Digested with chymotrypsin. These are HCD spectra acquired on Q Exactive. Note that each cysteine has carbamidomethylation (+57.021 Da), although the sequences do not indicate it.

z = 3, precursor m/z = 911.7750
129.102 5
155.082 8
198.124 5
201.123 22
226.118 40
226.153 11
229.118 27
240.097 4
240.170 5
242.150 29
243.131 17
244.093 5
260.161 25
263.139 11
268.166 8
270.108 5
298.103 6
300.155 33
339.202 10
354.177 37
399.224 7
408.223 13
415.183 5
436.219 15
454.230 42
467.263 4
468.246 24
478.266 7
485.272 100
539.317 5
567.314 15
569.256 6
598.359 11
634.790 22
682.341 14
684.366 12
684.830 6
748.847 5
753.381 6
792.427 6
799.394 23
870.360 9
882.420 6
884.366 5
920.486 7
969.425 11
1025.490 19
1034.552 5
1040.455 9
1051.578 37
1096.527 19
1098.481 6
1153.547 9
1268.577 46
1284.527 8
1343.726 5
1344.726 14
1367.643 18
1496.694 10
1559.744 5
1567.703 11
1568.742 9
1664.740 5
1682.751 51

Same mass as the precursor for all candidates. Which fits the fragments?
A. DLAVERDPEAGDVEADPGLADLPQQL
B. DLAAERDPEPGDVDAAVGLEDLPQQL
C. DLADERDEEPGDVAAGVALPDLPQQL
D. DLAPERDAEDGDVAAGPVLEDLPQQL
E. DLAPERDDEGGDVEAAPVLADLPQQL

DLAVERDPEAGDVEADPGLADLPQQL, listed as A. Looking at matched b and y ions, we get 18 for A, 5 for B, 6 for C, 7 for D and 7 for E.

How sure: 99%
Peak assignments:
260.16  y2
485.27  y4
598.36  y5
1051.58  y10
229.12  b2
300.16  b3
399.22  b4
684.37  b6
799.39  b7
1025.49  b9
1096.53  b10
1153.55  b11
1268.58  b12
634.79  b12++
1367.64  b13
1496.69  b14
748.85  b14++
1682.75  b16
242.15  y2-H2O
243.13  y2-NH3
467.26  y4-H2O
468.25  y4-NH3
1034.55  y10-NH3
1664.74  b16-H2O
201.12  a2
155.08  internal PG
198.12  internal PQ-CO
226.12  internal PQ
244.09  internal AGD
268.17  internal PGL
270.11  internal DPG
339.20  internal LPQ
354.18  internal PQQ
415.18  internal DVEA
454.23  internal DLPQ
567.31  internal PGLADL
569.26  internal PEAGDV